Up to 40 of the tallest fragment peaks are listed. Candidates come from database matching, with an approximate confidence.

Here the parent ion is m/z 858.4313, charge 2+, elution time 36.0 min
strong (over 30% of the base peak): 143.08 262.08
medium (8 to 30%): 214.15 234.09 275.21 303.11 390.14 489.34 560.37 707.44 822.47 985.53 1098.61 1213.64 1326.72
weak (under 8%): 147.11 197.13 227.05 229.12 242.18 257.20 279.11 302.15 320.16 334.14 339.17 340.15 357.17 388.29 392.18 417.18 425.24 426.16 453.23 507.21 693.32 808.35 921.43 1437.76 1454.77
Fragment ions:
147.11,y1
275.21,y2
388.29,y3
489.34,y4
560.37,y5
707.44,y6
822.47,y7
985.53,y8
1098.61,y9
1213.64,y10
1326.72,y11
1454.77,y12
262.08,b2
390.14,b3
257.20,y2-H2O
1437.76,y12-NH3
234.09,a2
229.12,int(ID)
242.18,int(LK)
302.15,int(FAT-H2O)
320.16,int(FAT)
334.14,int(DFA)
357.17,int(QID)
392.18,int(DLY)
426.16,int(YDF)
507.21,int(DLYD)
Rank 1: [+43.0058]-SMQIDLYDFATLKK
Confidence: favoured
Observed mass: 1714.848 Da

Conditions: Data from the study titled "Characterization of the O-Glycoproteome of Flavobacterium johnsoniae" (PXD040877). Source organism: Flavobacterium johnsoniae UW101. Sample details: strain: UW101; material: soluble fraction; extract: SDS-PAGE gel bands, trypsin digest. Proteolysis was carried out with trypsin. Instrument | Orbitrap Fusion Lumos.